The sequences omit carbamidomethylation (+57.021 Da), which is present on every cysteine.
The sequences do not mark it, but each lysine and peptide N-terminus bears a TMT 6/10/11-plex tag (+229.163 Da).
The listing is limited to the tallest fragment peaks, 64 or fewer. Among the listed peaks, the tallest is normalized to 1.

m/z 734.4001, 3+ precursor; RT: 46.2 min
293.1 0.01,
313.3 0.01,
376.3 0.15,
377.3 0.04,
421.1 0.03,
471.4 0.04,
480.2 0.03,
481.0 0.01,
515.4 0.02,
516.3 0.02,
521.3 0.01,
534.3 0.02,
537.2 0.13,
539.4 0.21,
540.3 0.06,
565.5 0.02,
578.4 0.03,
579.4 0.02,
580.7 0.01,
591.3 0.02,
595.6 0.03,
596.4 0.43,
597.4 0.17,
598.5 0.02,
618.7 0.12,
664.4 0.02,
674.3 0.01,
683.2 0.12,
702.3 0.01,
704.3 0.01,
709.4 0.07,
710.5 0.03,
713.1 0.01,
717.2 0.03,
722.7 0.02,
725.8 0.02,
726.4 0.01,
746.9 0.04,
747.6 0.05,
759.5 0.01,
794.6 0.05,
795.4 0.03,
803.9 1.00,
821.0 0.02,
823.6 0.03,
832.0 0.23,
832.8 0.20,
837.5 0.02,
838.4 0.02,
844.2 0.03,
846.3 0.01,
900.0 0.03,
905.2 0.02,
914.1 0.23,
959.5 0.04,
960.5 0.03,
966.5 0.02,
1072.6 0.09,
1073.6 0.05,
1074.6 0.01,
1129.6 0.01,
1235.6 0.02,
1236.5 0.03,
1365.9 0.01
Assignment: TANEGGSLLYEQLGYK, secure
Mods: only the fixed ones
Precursor error: +0.1 ppm
Matched intensity: 73%
Organism: Homo sapiens
Identified fragments: [(376.3, "y1+"), (377.3, "y1+ isotope"), (471.4, "b8-H2O++"), (480.2, "b8++"), (516.3, "b3+"), (537.2, "b9++"), (539.4, "y2+"), (540.3, "y2+ isotope"), (578.4, "y3-H2O+"), (579.4, "y3-H2O+ isotope"), (596.4, "y3+"), (597.4, "y3+ isotope"), (618.7, "b10++"), (683.2, "b11++"), (709.4, "y4+"), (710.5, "y4+ isotope"), (746.9, "b12++"), (794.6, "b13-H2O++"), (803.9, "b13++"), (832.0, "b14++"), (837.5, "y5+"), (959.5, "b8+"), (1072.6, "b9+"), (1073.6, "b9+ isotope"), (1235.6, "b10+")]

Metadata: Species sampled: Homo sapiens. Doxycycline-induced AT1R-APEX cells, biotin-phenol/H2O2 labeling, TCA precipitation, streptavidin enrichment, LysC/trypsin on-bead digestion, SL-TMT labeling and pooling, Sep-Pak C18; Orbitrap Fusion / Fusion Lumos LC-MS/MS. The sample: material: cells (streptavidin-enriched proximity-labeled proteins); genotype: doxycycline-inducible AT1R-APEX overexpression; extract: biotin-streptavidin enrichment; method: TMT multiplexed labeling, Orbitrap. The peptides result from digestion with trypsin. Precursor fragmentation: CID. MS2 resolution: low (0.5 m/z tolerance).